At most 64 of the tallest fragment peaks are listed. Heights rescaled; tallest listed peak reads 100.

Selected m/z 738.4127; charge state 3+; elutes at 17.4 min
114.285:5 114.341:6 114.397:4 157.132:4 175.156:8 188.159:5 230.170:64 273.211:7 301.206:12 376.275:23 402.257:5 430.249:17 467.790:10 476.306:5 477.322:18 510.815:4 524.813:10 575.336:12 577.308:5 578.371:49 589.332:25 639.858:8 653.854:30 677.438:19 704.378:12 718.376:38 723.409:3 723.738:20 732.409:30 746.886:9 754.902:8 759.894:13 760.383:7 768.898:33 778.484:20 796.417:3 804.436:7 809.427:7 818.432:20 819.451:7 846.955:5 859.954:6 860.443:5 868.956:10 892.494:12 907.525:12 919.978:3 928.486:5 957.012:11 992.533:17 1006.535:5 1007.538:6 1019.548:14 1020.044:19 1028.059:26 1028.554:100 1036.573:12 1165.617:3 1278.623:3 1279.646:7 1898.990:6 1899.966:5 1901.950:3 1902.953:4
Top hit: (tmt)-AEFK(tmt)NEEETVTTK(tmt)
How sure: 99%
Theoretical neutral mass: 2212.2196 Da
Cleavages seen: 11 of 12
Neutral mass: 2212.216 Da
Order not fixed by the main ion series: F3-K4
Fragment matches: cleaved tag 230.170 | y(3) 578.371 | b(8)^2+ 718.376 | b(9)^2+ 768.898 | p-H2O^3+ 732.409 | b(7)^2+ 653.854 | b(6)^2+ 589.332 | y(1) 376.275 | b(10)^2+ 818.432 | y(5) 778.484 | y(4) 677.438 | y(2) 477.322 | b(2) 430.249 | y(7)-NH3 1019.548 | b(9)-H2O^2+ 759.894 | b(1) 301.206 | y(11)^2+ 892.494 | y(6) 907.525 | y(7) 1036.573 | y(12)^2+ 957.012 | b(4)^2+ 467.790 | b(11)^2+ 868.956 | b(5)^2+ 524.813 | b(10)-H2O^2+ 809.427 | y(9) 1279.646 | a(1) 273.211 | b(9)-NH3^2+ 760.383 | b(11)-H2O^2+ 859.954 | b(11)-NH3^2+ 860.443 | a(2) 402.257 | y(8) 1165.617

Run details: This sample is of Gallus gallus origin. Sample details: strain: specific-pathogen-free chicken; material: bursa of Fabricius; fraction: 5. Peptides were produced with trypsin as the protease. The peptide ions were fragmented by HCD; the mass spectrometer was Q Exactive Plus.